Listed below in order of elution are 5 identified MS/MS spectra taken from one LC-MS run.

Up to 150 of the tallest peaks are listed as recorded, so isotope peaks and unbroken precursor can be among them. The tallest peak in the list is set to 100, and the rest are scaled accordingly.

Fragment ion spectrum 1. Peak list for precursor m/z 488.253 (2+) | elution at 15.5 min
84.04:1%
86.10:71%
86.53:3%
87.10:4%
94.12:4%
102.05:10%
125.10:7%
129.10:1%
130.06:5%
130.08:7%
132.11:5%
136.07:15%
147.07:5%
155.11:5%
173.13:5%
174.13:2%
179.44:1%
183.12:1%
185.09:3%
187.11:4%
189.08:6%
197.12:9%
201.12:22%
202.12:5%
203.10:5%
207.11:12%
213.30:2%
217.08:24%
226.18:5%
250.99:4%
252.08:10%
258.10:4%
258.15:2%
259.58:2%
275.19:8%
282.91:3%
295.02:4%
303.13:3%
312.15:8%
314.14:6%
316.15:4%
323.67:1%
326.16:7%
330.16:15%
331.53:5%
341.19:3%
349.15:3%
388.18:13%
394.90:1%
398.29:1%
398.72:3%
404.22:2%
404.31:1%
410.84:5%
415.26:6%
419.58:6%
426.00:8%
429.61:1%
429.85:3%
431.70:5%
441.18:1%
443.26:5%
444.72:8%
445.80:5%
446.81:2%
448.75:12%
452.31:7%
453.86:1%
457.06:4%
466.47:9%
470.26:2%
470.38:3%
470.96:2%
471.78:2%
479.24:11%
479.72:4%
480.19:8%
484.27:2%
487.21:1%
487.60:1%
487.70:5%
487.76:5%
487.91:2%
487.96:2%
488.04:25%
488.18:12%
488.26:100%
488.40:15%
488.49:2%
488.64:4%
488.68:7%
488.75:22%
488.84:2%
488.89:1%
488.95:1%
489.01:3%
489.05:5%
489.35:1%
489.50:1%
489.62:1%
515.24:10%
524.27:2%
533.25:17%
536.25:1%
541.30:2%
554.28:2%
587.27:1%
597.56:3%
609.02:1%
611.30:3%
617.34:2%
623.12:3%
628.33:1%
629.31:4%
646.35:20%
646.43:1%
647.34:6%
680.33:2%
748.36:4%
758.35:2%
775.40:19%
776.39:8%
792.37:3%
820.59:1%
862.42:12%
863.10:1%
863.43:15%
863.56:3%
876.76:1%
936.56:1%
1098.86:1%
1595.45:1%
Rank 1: LSEIEQEK
Estimated probability: 0.98
Chemical formula: C41H70N10O17
Backbone bonds with an ion: 5 of 7
Peaks accounted for: imm(L/I) (86.10), imm(L/I) 13C (87.10), y1-NH3 (130.08), a2 (173.13), b2-H2O (183.12), b2 (201.12), b2 13C (202.12), y2-H2O (258.15), b3-H2O (312.15), b3 (330.16), y3 (404.22), a4 (415.26), b4 (443.26), parent-H2O++ (479.24), parent++ (488.26), y4-H2O (515.24), y4 (533.25), b5-H2O (554.28), y5-H2O (628.33), y5-NH3 (629.31), y5 (646.35), y6-NH3 (758.35), y6 (775.40), y7 (862.42)

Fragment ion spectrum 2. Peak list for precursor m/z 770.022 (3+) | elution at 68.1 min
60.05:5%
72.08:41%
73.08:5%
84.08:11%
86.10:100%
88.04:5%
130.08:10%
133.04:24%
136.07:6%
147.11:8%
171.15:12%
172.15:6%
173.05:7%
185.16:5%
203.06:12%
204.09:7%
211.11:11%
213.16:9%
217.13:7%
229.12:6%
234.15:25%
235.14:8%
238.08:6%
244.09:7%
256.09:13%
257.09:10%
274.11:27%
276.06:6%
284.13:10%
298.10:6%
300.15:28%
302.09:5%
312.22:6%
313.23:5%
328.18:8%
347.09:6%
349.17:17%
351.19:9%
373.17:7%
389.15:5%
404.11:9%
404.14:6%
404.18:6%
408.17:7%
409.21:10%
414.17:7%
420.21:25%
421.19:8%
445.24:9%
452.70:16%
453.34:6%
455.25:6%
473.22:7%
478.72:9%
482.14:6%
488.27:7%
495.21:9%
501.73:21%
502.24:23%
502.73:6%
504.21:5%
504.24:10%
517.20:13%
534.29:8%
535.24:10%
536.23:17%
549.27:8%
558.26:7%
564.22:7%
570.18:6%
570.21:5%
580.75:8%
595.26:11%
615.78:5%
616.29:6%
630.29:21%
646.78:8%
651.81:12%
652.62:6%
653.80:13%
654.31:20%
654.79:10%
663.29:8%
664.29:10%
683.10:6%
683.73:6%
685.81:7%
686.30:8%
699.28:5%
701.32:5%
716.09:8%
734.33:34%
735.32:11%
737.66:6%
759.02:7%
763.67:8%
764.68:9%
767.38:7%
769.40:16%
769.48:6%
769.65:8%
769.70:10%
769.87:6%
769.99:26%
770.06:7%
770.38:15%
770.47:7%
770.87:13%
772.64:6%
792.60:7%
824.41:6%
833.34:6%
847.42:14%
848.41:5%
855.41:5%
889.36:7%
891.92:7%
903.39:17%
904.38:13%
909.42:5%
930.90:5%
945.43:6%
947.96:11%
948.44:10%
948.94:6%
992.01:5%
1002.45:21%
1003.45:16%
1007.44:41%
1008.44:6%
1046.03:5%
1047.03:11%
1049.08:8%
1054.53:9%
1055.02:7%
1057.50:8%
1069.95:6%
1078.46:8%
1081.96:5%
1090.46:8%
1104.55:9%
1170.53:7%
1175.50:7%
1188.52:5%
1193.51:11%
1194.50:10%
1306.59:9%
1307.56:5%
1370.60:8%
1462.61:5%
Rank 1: LC(cam)DQISDAVLDAC(cam)LAQDADSK
Estimated probability: 0.99
Chemical formula: C93H154N26O38S2
Backbone bonds with an ion: 16 of 20
Peaks accounted for: imm(S) (60.05), imm(V) (72.08), imm(L/I) (86.10), y1-NH3 (130.08), imm(C(cam)) (133.04), y1 (147.11), y2 (234.15), int DAD (302.09), y3 (349.17), int SDAV (373.17), b3 (389.15), y4 (420.21), y9-H2O++ (495.21), b4 (517.20), y5 (535.24), b5 (630.29), y12++ (653.80), y12++ 13C (654.31), y6 (663.29), y7 (734.33), y8 (847.42), y8 13C (848.41), b8 (903.39), b9 (1002.45), b9 13C (1003.45), y9 (1007.44), y9 13C (1008.44), y10 (1078.46), y11-H2O (1175.50), y11 (1193.51), y12 (1306.59)

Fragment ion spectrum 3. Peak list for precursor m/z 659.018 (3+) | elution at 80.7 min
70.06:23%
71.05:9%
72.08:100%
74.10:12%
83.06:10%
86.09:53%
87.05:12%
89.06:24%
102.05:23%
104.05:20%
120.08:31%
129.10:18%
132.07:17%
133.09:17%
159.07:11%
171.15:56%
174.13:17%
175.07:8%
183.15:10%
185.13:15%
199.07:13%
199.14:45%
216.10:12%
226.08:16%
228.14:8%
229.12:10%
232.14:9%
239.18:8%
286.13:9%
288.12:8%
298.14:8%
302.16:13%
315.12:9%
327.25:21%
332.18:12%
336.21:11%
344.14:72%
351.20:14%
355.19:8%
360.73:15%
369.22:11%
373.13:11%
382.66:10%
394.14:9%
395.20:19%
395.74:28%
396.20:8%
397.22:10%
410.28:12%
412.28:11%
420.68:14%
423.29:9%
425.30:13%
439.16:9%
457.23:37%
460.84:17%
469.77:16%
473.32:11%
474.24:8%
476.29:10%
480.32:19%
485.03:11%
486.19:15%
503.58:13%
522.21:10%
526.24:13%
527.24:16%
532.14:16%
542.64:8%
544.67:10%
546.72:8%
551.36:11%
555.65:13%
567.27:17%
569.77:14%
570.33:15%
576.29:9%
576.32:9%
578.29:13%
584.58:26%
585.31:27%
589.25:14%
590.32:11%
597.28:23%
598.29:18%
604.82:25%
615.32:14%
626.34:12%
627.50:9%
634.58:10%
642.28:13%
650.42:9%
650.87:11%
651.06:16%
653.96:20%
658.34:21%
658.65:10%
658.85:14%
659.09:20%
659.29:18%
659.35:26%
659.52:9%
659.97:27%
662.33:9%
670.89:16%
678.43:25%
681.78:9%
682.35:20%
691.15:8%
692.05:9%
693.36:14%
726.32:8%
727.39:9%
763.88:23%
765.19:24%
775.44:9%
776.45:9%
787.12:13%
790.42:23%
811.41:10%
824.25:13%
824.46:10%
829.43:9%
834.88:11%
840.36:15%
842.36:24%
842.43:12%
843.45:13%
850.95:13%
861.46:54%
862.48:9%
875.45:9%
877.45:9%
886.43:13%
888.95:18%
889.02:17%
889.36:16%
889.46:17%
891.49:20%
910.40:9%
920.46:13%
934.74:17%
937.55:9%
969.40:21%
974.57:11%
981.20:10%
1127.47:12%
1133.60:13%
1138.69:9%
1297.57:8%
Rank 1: VVPILVGAVSAENEAMYGR
Estimated probability: 0.90
Chemical formula: C87H143N23O27S
Backbone bonds with an ion: 10 of 18
Peaks accounted for: imm(P) (70.06), imm(V) (72.08), imm(L/I) (86.09), imm(N) (87.05), imm(E) (102.05), imm(M) (104.05), a2 (171.15), b2 (199.14), y2 (232.14), int SAE (288.12), y3 (395.20), y3 13C (396.20), y7++ (420.68), int PILVG (480.32), y4 (526.24), y5 (597.28), y5 13C (598.29), y6 (726.32), y7 (840.36), y17++ (888.95), y8 (969.40), y10 (1127.47), y12 (1297.57)

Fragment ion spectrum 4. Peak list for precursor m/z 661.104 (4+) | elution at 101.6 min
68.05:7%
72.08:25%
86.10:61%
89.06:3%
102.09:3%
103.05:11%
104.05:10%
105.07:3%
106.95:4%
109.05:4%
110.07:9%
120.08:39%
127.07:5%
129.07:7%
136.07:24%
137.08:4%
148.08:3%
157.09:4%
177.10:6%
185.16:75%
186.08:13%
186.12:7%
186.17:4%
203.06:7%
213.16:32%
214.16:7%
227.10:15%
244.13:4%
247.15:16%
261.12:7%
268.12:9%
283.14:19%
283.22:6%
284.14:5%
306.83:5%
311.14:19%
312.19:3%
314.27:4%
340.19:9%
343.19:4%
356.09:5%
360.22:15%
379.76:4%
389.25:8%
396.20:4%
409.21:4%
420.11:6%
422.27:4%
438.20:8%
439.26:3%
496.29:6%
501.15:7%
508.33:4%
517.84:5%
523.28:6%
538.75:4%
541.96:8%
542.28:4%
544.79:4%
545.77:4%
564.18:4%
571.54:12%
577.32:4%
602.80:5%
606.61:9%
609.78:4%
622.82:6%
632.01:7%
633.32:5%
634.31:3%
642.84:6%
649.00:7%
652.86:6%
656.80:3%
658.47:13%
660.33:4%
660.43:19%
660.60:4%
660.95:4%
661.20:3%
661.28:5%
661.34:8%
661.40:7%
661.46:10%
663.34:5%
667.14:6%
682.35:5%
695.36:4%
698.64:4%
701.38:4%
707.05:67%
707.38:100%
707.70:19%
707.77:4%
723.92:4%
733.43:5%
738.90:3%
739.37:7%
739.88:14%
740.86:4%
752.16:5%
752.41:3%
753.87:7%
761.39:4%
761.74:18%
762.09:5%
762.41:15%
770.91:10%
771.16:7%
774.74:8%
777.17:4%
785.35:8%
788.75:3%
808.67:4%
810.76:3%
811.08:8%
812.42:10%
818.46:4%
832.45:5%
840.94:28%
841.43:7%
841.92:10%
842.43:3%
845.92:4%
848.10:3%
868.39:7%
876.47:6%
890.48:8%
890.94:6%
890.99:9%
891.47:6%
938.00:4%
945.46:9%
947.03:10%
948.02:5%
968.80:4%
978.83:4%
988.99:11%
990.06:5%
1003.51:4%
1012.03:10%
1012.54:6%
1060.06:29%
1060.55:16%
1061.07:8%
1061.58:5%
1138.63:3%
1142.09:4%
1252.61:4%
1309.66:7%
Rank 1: LVFYPEIVGFIEEEKDRFPSVK
Estimated probability: 0.90
Chemical formula: C126H189N27O35
Backbone bonds with an ion: 10 of 21
Peaks accounted for: imm(V) (72.08), imm(L/I) (86.10), imm(F) (120.08), imm(Y) (136.07), imm(Y) 13C (137.08), a2 (185.16), a2 13C (186.17), b2 (213.16), b2 13C (214.16), int PEI (340.19), b3 (360.22), int PEIV (439.26), b4 (523.28), y13+++ (541.96), y9-NH3++ (544.79), y11++ (682.35), y18+++ (707.05), y6 (733.43), y12++ (738.90), y19+++ (761.39), y13++ (812.42), y14++ (840.94), y15++ (890.48), y16-H2O++ (938.00), y16++ (947.03), y18++ (1060.06)

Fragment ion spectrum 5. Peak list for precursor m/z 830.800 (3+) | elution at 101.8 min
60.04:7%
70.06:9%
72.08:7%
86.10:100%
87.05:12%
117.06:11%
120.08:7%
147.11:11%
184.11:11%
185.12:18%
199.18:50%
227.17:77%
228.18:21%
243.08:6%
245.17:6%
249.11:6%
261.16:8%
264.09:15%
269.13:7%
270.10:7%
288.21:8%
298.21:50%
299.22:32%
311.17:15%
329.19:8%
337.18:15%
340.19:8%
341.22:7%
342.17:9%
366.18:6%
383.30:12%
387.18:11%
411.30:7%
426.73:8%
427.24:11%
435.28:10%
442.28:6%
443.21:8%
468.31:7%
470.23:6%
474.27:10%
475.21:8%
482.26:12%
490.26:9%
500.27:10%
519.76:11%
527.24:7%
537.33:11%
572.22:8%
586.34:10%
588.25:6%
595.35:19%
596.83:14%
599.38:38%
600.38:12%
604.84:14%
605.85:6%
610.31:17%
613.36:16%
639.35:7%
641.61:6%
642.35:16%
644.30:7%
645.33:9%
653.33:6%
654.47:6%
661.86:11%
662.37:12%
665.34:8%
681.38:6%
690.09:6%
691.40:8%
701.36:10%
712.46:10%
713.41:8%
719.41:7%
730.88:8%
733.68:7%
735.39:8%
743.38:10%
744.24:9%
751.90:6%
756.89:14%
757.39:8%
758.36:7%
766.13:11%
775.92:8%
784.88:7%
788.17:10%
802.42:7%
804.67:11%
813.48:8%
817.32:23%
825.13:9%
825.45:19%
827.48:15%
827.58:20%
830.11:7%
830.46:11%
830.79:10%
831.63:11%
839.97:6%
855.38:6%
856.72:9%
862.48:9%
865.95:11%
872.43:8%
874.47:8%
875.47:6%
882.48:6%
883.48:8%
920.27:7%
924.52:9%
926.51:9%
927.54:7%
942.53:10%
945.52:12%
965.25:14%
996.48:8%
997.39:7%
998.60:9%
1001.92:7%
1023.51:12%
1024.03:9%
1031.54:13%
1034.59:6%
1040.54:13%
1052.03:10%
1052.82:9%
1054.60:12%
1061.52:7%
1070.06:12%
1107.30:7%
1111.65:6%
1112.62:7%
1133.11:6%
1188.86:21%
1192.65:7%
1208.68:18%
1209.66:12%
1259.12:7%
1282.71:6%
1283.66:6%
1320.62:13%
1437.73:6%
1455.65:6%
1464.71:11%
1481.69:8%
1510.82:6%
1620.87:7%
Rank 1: IIAISDISGAINNPNGIDIPELLK
Estimated probability: 0.99
Chemical formula: C111H188N28O36
Backbone bonds with an ion: 14 of 23
Peaks accounted for: imm(S) (60.04), imm(P) (70.06), imm(L/I) (86.10), y1 (147.11), a2 (199.18), b2 (227.17), b2 13C (228.18), b3 (298.21), int IPE (340.19), a4 (383.30), b4 (411.30), b6-H2O (595.35), y5 (599.38), y5 13C (600.38), y11++ (604.84), b6 (613.36), y12++ (661.86), y12++ 13C (662.37), y6 (712.46), y15-NH3++ (802.42), b8 (813.48), parent-NH3+++ (825.13), y7 (827.48), parent+++ (830.79), y17-NH3++ (874.47), y20-H2O++ (1031.54), y20++ (1040.54), b11 (1054.60), y10 (1111.65), y11 (1208.68), b13 (1282.71), y15 (1620.87)

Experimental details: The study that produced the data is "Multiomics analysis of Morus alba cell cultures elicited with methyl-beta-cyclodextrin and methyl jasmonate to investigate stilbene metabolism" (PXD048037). The origin of the sample is Morus alba. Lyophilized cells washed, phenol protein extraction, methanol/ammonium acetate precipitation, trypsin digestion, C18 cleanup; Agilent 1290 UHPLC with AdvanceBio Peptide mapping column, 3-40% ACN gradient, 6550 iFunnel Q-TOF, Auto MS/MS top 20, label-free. Sample details: material: suspension culture cells; extract: total protein, phenol extraction, tryptic digest; treatment: control (unelicited); time: 24 h. The peptides result from digestion with trypsin. Setup: 6550 iFunnel Q-TOF LC/MS, CID.